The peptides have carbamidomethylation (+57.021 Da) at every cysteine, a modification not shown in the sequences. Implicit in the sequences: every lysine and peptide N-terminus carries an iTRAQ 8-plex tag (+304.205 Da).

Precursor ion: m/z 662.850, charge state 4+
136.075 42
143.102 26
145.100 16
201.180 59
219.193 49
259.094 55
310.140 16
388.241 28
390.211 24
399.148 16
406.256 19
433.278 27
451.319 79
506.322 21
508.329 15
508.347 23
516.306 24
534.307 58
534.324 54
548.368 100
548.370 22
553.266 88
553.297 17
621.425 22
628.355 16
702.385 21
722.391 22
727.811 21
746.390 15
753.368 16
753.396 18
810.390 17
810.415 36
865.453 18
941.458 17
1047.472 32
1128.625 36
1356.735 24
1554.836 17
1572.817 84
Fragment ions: y1 = 451.319 | y2 = 548.370 | b4 = 1128.625 | b6 = 1356.735 | b7(2+) = 722.391 | b8 = 1572.817 | b8-H2O = 1554.836 | b11-H2O(2+) = 941.458
Best match: KFEDLDSEPTESNPK (0.90)
Modified residues: only the fixed ones; Share of listed intensity explained: 23%; Backbone bonds with an ion: 6 of 14; Observed mass: 2647.371 Da; Residues whose order the peaks leave open: K1-D4, L5-D6, P9-N13

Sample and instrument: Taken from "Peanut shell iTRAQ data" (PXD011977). In terms of species, the sample is from Arachis hypogaea. Recorded for this sample: run type: fraction series; material: shell; extract: high-pH reversed-phase peptide fraction; itraq channels: mixed treatment conditions. The digesting enzyme was trypsin. Recorded on TripleTOF 5600.